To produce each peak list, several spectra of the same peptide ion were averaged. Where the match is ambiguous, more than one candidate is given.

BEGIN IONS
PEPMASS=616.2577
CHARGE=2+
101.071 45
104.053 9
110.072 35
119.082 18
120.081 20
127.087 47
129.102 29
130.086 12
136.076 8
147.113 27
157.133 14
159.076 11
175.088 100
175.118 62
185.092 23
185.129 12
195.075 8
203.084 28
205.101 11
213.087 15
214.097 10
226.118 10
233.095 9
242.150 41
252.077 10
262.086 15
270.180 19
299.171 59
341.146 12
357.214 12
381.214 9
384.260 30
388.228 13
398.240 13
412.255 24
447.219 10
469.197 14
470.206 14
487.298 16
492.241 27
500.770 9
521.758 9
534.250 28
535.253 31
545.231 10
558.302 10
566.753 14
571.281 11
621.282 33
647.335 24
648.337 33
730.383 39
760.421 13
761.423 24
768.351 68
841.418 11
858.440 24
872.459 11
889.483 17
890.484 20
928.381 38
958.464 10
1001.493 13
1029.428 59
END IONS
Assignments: 175.118 y1 +R, 492.241 y4 +TTD, 621.282 y5 +E, 768.351 y6 +F, 928.381 y7 +C[+57.0215], 1029.428 y8 +T, 203.084 b2 +AM, 175.088 a2, 104.053 imm(M), 120.081 imm(F)
Sequences that fit:
* AMTC[+57.0215]FETTDR (99%)
Mods: carbamidomethylation on C4
Backbone bonds with an ion: 6 of 9
Order taken from the database: A1-M2, T7-D9

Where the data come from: Species of origin: Escherichia coli. The spectra were recorded with HCD fragmentation.